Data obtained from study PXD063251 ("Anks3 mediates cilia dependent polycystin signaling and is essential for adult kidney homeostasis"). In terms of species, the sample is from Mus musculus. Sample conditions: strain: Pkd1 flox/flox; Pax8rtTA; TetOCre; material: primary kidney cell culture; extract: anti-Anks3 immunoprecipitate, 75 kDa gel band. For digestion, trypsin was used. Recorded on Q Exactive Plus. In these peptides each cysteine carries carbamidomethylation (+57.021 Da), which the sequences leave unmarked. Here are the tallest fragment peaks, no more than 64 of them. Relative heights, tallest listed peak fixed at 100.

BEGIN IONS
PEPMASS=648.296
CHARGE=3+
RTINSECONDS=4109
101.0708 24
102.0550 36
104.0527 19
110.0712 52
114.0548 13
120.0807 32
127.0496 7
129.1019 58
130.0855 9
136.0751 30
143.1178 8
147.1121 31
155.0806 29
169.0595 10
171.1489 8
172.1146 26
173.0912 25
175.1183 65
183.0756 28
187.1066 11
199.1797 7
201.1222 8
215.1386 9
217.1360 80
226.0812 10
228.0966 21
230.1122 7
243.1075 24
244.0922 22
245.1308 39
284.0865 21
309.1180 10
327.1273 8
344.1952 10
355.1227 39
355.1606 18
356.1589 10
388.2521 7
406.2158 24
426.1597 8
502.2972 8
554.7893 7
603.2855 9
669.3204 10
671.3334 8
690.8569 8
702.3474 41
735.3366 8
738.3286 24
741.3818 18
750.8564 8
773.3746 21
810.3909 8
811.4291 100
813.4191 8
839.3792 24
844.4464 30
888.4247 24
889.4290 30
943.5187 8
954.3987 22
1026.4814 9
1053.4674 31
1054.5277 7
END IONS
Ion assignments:
101.0708	immonium Q
102.0550	a1
104.0527	immonium M
110.0712	immonium H
173.0912	a2
175.1183	y1
183.0756	b2-H2O
230.1122	a3
244.0922	internal-AGD
355.1227	b4-H2O
426.1597	b5-H2O
603.2855	y5
702.3474	y6
735.3366	b13++
888.4247	y7
Best match: EAGDAVVEM(+15.99)HWVEGQNR
Match confidence: probable, 90%
Calculated monoisotopic mass: 1941.8639 Da
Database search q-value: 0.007
Measured neutral mass: 1941.866 Da